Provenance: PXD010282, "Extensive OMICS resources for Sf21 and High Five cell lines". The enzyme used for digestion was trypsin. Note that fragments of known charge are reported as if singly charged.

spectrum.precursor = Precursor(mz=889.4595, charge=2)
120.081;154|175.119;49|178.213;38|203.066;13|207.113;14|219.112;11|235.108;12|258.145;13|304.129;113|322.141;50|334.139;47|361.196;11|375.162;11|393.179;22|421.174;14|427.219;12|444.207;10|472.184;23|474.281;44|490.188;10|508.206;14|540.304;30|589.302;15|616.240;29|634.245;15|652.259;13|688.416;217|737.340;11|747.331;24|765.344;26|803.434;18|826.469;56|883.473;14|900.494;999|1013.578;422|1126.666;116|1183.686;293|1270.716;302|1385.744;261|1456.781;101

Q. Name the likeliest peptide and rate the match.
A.
  SSFAN[Deamidated]SGLLPDTILWR, confident, 99%

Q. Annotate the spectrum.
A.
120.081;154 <imm. F>|175.119;49 <y1>|178.213;38 <?>|203.066;13 <internal N[Deamidated]S>|207.113;14 <internal SF-28>|219.112;11 <internal FA>|235.108;12 <internal SF>|258.145;13 <internal SGL>|304.129;113 <b3-18>|322.141;50 <b3>|334.139;47 <internal FAN[Deamidated]>|361.196;11 <y2>|375.162;11 <b4-18>|393.179;22 <b4>|421.174;14 <internal SFAN[Deamidated]>|427.219;12 <internal LPDT>|444.207;10 <?>|472.184;23 <?>|474.281;44 <y3>|490.188;10 <b5-18>|508.206;14 <b5>|540.304;30 <internal PDTIL>|589.302;15 <?>|616.240;29 <?>|634.245;15 <b7-18>|652.259;13 <b7>|688.416;217 <y5>|737.340;11 <?>|747.331;24 <b8-18>|765.344;26 <b8>|803.434;18 <y6>|826.469;56 <?>|883.473;14 <y7-17>|900.494;999 <y7>|1013.578;422 <y8>|1126.666;116 <y9>|1183.686;293 <y10>|1270.716;302 <y11>|1385.744;261 <y12>|1456.781;101 <y13>

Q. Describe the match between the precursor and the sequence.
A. Error -0.1 ppm vs. calculated m/z 889.4596.

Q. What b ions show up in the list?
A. b3, b4, b5, b7 and b8.

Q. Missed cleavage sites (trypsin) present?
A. No site was missed.